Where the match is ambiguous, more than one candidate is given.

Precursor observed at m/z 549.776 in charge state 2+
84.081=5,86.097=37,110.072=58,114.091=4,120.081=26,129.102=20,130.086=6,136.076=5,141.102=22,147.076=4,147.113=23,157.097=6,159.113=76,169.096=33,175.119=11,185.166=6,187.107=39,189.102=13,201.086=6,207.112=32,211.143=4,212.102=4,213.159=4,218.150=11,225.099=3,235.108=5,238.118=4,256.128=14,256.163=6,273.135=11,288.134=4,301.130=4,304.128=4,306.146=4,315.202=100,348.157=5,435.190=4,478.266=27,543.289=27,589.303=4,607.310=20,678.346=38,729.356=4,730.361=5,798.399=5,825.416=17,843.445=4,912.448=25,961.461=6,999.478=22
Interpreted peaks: 147.113 y1 +K | 218.150 y2 +A | 315.202 y3 +P | 478.266 y4 +Y | 607.310 y5 +E | 678.346 y6 +A | 825.416 y7 +F | 912.448 y8 +S | 999.478 y9 +S | 187.107 b2 +VS | 129.102 y1-H2O | 130.086 y1-NH3 | 589.303 y5-H2O | 169.096 b2-H2O | 256.128 b3-H2O | 159.113 a2 | 201.086 int(AE) | 207.112 int(SF-CO) | 235.108 int(SF) | 288.134 int(SFA-H2O) | 306.146 int(SFA) | 348.157 int(FAE) | 435.190 int(SFAE) | 84.081 Imm-K-NH3 | 120.081 Imm-F | 136.076 Imm-Y
Peptide: VSSFAEYPAK (prob. 99%)
PTMs: none
Elemental formula: C51H75N11O16
Theoretical neutral mass: 1097.5393 Da
Matched intensity: 69%
Backbone bonds with an ion: 9 of 9
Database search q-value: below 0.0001
Measured neutral mass: 1097.537 Da

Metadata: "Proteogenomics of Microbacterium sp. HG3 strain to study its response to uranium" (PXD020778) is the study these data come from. Sample origin: Microbacterium sp. Conditions of this sample: strain: HG3. Protease for the digest: trypsin. The experiment used Q Exactive HF as its mass spectrometer.